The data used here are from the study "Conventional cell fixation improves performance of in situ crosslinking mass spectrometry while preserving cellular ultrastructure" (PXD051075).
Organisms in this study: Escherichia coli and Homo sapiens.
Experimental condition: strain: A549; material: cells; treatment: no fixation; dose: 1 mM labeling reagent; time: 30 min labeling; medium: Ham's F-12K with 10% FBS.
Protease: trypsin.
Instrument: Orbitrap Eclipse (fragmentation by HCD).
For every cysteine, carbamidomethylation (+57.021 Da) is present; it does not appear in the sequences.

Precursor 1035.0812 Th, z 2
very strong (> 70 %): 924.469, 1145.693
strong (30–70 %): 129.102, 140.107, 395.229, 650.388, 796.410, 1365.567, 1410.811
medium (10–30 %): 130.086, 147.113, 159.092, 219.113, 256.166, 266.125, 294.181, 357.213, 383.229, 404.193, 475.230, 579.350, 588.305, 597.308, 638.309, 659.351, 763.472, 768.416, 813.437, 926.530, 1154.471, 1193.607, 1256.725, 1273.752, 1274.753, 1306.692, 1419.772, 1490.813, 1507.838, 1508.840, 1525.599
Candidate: AFGQAK(prop)HQPTAIIAK(prop)TFK (0.90)
Modifications: propionylation on K6 and propionylation on K15 | Protein: Transketolase (TKT, P29401) | Protein positions: 227-244 | Measured neutral mass: 2068.148 Da | Residues whose order the peaks leave open: A1-F2, G3-Q4, P9-A11
Explained peaks:
| m/z | ion |
|---|---|
| 1145.69 | y10 |
| 924.47 | b8 |
| 796.41 | b7 |
| 650.39 | y5 |
| 395.23 | y3 |
| 1410.81 | y12 |
| 129.10 | y1-H2O |
| 294.18 | y2 |
| 579.35 | y4 |
| 768.42 | a7 |
| 1306.69 | b12 |
| 147.11 | y1 |
| 1274.75 | y11 13C |
| 763.47 | y6 |
| 1273.75 | y11 |
| 1419.77 | b13 |
| 266.13 | int(HQ) |
| 256.17 | int(AK(prop)) |
| 1490.81 | b14 |
| 659.35 | b6 |
| 357.21 | int(AK(prop)T) |
| 1256.73 | y11-NH3 |
| 1193.61 | b11 |
| 404.19 | b4 |
| 383.23 | int(PTAI) |
| 597.31 | b11++ |
| 475.23 | b5 |
| 588.31 | b11-H2O++ |
| 130.09 | y1-NH3 |
| 219.11 | b2 |